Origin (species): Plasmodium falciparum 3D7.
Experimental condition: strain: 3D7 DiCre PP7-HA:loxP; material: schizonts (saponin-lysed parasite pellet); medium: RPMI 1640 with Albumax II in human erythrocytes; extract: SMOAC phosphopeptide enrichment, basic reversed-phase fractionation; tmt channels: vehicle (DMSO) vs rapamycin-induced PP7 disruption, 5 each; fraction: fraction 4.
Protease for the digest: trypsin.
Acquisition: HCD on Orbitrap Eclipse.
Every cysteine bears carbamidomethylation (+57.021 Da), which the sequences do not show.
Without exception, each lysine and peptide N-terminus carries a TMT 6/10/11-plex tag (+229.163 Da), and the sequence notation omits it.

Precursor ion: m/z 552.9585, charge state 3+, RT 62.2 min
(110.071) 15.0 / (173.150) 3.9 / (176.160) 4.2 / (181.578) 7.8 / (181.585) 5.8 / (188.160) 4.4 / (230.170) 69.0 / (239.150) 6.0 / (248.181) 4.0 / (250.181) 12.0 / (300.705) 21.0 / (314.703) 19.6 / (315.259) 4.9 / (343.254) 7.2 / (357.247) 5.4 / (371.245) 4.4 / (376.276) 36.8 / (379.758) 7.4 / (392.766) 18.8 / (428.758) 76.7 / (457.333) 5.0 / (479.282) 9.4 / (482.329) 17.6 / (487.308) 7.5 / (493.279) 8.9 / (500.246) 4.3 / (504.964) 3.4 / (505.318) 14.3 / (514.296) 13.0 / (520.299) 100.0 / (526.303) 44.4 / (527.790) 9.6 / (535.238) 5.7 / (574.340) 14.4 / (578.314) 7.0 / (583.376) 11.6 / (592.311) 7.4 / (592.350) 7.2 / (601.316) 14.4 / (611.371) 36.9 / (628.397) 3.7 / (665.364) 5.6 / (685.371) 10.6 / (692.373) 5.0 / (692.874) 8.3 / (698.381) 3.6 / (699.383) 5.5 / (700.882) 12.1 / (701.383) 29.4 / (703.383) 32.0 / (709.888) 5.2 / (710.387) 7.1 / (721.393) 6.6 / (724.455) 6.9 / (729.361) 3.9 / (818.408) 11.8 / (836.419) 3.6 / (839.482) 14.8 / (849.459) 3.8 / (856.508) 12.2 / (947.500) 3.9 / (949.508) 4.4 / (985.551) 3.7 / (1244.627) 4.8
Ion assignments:
y1 +K	376.28
y2 +E	505.32
b1 +L	343.25
b2++ +R	250.18
b3 +E	628.40
b3++	314.70
b4++ +I	371.25
b5 +D	856.51
b5++	428.76
b6 +E	985.55
b6++	493.28
y2-H2O	487.31
y3-H3PO4	574.34
y4-H3PO4	703.38
y5-H3PO4	818.41
b2-NH3	482.33
b3-NH3	611.37
b4-NH3	724.46
b5-NH3	839.48
b7-H3PO4++	527.79
b8-H3PO4++	592.31
a1	315.26
parent-H3PO4+++	520.30
tag ion	230.17
Call: LREIDES[+79.9663]EK
Match confidence: almost certain, 99%
PTMs: phosphorylation on S7 | Elemental formula: C62[13C]8H120N15[15N]2O26P | Calculated mass: 1655.8537 Da | Precursor error: -0.0 ppm | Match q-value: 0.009 | Protein: ethanolamine kinase (PF3D7_1124600, Q8IIB7) | Taxon: Plasmodium falciparum | Measured neutral mass: 1655.854 Da